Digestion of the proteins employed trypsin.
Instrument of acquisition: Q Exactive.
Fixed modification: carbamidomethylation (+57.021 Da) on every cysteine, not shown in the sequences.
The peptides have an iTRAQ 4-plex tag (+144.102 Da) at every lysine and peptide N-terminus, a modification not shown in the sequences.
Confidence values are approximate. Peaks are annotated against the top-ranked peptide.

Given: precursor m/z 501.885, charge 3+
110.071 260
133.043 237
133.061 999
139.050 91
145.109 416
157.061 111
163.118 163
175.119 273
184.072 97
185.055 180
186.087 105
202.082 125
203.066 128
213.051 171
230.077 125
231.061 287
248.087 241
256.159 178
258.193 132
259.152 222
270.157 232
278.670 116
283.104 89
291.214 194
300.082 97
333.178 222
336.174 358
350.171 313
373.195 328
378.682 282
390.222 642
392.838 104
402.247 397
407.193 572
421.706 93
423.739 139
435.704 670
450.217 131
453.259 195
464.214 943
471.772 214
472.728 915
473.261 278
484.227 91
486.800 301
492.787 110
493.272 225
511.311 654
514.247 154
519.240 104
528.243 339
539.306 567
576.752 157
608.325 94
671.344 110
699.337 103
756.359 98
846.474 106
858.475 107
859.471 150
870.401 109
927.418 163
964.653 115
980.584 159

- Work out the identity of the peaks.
  - 133.061: y_1 +N
- 248.087: y_2 +D
- 258.193: b_1 +I
- 402.247: b_3 +SG
- 539.306: b_4 +H
- 270.157: b_4++
- 699.337: b_5 +C
- 350.171: b_5++
- 756.359: b_6 +G
- 378.682: b_6++
- 407.193: b_7++ +G
- 870.401: b_8 +G
- 435.704: b_8++
- 927.418: b_9 +G
- 464.214: b_9++
- 528.243: b_10++ +Q
- 230.077: y_2-H2O
- 231.061: y_2-NH3
- 519.240: b_10-H2O++
- 576.752: b_11-NH3++
- 511.311: a_4
- 671.344: a_5
- 184.072: int(NS-H2O)
- 185.055: int(SD-H2O)
- 186.087: int(GQ)
- 202.082: int(NS)
- 203.066: int(SD)
- 110.071: imm H
- 133.043: imm C(cam)
- 145.109: cleaved tag

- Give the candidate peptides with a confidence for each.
  ISGHCGGGGQNSDN
Conf.: 0.99

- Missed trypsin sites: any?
  No site was missed.

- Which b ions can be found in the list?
  b1, b3, b4, b5, b6, b7, b8, b9 and b10.

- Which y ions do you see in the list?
  y1 and y2.

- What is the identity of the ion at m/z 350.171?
  For m/z 350.171, the assignment is b_5++: the first 5 residues (ISGHC), charge 2+.